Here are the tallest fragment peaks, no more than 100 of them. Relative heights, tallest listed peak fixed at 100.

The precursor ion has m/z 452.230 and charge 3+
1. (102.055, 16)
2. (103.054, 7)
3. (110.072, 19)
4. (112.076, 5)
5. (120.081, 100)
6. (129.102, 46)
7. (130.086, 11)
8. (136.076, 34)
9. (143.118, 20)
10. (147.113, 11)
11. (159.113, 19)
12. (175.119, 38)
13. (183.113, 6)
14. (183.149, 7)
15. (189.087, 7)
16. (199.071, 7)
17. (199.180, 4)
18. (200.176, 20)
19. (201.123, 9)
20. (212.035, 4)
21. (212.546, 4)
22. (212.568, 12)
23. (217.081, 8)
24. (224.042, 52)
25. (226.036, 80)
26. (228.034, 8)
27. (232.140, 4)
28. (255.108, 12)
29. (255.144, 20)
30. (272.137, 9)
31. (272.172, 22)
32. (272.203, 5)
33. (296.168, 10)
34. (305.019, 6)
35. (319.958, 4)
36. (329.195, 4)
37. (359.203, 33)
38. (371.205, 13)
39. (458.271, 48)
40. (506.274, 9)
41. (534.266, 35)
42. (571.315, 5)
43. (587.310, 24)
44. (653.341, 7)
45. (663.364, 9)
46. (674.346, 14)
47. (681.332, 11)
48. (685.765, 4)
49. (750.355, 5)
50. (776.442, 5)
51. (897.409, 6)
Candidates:
1. DRVYFSEVSPR	99%
Modified residues: none
Molecular formula: C60H91N17O19
Backbone bonds with an ion: 9 of 10
Protein's organism: Bacillus subtilis
Precursor neutral mass: 1353.668 Da
Order not shown by the fragments: D1-R2
Labelled peaks:
ion	m/z
y(1)	175.12
y(2)	272.17
y(3)	359.20
y(4)	458.27
y(5)	587.31
y(6)	674.35
b(2)	272.14
b(3)	371.21
b(4)	534.27
b(5)	681.33
b(7)	897.41
y(2)-NH3	255.14
b(2)-NH3	255.11
b(6)-H2O	750.36
a(4)	506.27
a(5)	653.34
internal-SE-CO	189.09
internal-SE-H2O	199.07
internal-SE	217.08
imm E	102.06
imm F	120.08
imm Y	136.08

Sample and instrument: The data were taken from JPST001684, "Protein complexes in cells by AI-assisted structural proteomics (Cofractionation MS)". Sample from Bacillus subtilis subsp. subtilis str. 168. Sample details: strain: 168. The proteins underwent trypsin digestion. Instrument used: Q Exactive.